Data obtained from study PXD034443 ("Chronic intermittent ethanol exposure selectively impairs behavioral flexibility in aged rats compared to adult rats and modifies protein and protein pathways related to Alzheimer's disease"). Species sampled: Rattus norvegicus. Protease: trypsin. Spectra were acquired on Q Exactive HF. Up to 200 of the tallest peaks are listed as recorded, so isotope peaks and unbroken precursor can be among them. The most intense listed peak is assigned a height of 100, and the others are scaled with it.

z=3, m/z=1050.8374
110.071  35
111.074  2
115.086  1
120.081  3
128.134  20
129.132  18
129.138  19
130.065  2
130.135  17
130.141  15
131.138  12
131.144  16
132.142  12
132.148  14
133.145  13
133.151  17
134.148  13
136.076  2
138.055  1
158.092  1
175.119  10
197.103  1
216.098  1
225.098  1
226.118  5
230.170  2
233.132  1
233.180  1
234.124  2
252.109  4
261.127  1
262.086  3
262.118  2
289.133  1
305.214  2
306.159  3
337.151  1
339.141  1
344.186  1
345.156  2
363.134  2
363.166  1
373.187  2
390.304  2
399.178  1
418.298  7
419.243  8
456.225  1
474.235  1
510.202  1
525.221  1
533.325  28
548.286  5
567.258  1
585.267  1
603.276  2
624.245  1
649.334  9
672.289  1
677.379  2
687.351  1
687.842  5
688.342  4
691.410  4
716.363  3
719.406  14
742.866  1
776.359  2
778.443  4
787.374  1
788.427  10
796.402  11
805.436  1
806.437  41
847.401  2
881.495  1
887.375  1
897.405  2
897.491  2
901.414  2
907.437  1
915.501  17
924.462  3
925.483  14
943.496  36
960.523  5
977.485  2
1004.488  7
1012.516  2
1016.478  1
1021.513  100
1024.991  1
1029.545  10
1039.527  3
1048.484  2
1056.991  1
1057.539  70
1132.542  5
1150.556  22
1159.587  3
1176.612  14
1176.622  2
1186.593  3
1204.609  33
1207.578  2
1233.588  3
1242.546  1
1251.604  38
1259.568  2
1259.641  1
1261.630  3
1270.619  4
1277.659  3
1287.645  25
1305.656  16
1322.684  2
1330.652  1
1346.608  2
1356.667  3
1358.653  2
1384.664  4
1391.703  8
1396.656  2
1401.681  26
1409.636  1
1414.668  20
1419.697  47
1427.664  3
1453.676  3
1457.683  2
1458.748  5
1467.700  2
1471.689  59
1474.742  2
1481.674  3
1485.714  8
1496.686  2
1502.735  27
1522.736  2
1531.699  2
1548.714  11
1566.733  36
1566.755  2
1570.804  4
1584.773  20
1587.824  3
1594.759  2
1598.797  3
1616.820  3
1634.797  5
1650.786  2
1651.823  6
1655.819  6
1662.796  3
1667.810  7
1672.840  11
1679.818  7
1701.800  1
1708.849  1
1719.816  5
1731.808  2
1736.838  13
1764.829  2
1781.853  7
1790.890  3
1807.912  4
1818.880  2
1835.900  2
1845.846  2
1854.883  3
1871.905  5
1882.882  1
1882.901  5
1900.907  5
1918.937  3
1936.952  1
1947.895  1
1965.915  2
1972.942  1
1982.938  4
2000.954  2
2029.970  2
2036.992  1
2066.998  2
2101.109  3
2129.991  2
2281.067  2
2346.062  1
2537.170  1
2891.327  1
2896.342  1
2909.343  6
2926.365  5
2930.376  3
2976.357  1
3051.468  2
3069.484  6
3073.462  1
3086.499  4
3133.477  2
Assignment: [+304.2071]-LDWSHNFTNM[+15.9949]LGYTEPQFTELMR
Confidence in the match: 0.99
PTMs: a TMTpro tag on the N-terminus and oxidation on M10 | Formula: C135[13C]7H209N33[15N]2O42S2 | Mass error: -0.2 ppm | Explained intensity: 84% | Backbone bonds with an ion: 22 of 22 | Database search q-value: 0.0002 | Observed mass: 3149.490 Da | Residues the ladder does not order: none
Annotated peaks: 110.071 -> immonium H, 111.074 -> immonium H iso1, 120.081 -> immonium F, 128.134 -> tag reporter, 129.132 -> tag reporter, 129.138 -> tag reporter, 130.135 -> tag reporter, 130.141 -> tag reporter, 131.138 -> tag reporter, 131.144 -> tag reporter, 132.142 -> tag reporter, 132.148 -> tag reporter, 133.145 -> tag reporter, 133.151 -> tag reporter, 134.148 -> tag reporter, 136.076 -> immonium Y, 158.092 -> y1-NH3, 175.119 -> y1, 197.103 -> internal-SH-CO, 216.098 -> internal-TN, 225.098 -> internal-SH, 226.118 -> internal-PQ, 233.132 -> internal-M[+15.9949]L-CO, 234.124 -> internal-NF-CO, 252.109 -> internal-HN, 261.127 -> internal-M[+15.9949]L, 262.086 -> internal-NM[+15.9949], 262.118 -> internal-NF, 289.133 -> y2-NH3, 305.214 -> intact tag, 306.159 -> y2, 339.141 -> internal-SHN, 345.156 -> internal-NFT-H2O, 363.134 -> internal-TNM[+15.9949], 363.166 -> internal-NFT, 373.187 -> internal-PQF, 390.304 -> a1, 399.178 -> internal-HNF, 418.298 -> b1, 419.243 -> y3, 474.235 -> internal-PQFT, 510.202 -> internal-FTNM[+15.9949], 525.221 -> internal-WSHN, 533.325 -> b2, 548.286 -> y4, 603.276 -> internal-PQFTE, 649.334 -> y5, 691.410 -> a3, 716.363 -> internal-PQFTEL, 719.406 -> b3, 778.443 -> a4, 788.427 -> b4-H2O, 796.402 -> y6, 806.437 -> b4, 907.437 -> y7-NH3, 915.501 -> a5, 924.462 -> y7, 925.483 -> b5-H2O, 943.496 -> b5, 1004.488 -> y8-NH3, 1021.513 -> y8, 1029.545 -> a6, 1039.527 -> b6-H2O, 1056.991 -> b15-NH3 2+, 1057.539 -> b6, 1132.542 -> y9-H2O, 1150.556 -> y9, 1176.612 -> a7, 1186.593 -> b7-H2O, 1204.609 -> b7, 1233.588 -> y10-H2O, 1251.604 -> y10, 1277.659 -> a8, 1287.645 -> b8-H2O, 1305.656 -> b8, 1391.703 -> a9, 1396.656 -> y11-H2O, 1401.681 -> b9-H2O, 1414.668 -> y11, 1419.697 -> b9, 1453.676 -> y12-H2O, 1471.689 -> y12, 1502.735 -> b10-CH4SO, 1548.714 -> b10-H2O, 1566.733 -> b10, 1566.755 -> y13-H2O, 1584.773 -> y13, 1651.823 -> a11, 1662.796 -> b11-NH3, 1667.810 -> y14-CH4SO, 1672.840 -> b12-CH4SO, 1679.818 -> b11, 1708.849 -> a12, 1719.816 -> b12-NH3, 1731.808 -> y14, 1736.838 -> b12, 1781.853 -> y15-CH4SO, 1835.900 -> b13-CH4SO, 1845.846 -> y15, 1882.882 -> b13-NH3, 1882.901 -> y16-CH4SO, 1936.952 -> b14-CH4SO, 1982.938 -> b14-H2O, 2000.954 -> b14, 2029.970 -> y17-CH4SO, 2129.991 -> b15, 2281.067 -> y19-CH4SO